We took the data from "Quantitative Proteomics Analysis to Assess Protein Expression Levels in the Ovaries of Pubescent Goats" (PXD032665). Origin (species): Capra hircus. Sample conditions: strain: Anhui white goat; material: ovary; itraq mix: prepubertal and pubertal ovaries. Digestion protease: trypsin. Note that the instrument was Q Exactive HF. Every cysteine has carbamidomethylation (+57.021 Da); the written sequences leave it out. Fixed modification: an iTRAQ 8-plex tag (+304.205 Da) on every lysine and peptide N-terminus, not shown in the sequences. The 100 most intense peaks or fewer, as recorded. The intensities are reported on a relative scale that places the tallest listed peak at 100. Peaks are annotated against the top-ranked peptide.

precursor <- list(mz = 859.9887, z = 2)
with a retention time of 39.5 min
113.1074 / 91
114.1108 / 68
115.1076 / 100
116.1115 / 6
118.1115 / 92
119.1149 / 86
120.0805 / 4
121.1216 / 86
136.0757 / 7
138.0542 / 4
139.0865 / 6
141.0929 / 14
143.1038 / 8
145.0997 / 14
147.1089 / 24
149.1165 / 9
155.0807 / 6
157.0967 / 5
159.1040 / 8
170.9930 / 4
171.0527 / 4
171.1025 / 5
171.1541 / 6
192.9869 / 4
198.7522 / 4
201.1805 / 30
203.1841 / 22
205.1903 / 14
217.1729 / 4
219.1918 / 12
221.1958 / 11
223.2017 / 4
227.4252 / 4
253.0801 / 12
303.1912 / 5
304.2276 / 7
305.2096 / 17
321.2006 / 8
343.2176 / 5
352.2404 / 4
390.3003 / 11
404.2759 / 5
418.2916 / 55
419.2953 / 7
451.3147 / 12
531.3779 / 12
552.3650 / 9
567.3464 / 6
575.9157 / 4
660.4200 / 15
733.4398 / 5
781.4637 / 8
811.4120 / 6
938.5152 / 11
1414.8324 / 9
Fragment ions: 451.3147 y1, 552.3650 y2, 781.4637 y4, 418.2916 b1, 531.3779 b2, 660.4200 b3, 938.5152 b5, 390.3003 a1, 136.0757 imm Y, 305.2096 cleaved tag, 113.1074 reporter ion, 114.1108 reporter ion, 115.1076 reporter ion, 116.1115 reporter ion, 118.1115 reporter ion, 119.1149 reporter ion, 121.1216 reporter ion, 419.2953 b1 M+1
Match: LLEYDTQTK, probability 0.99
Modifications: only the fixed ones; Chemical formula: C63[13C]14H127N17[15N]2O24; Theoretical neutral mass: 1717.9712 Da; Explained intensity: 69%; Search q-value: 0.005; Residues the ladder does not order: Y4-D5, T6-Q7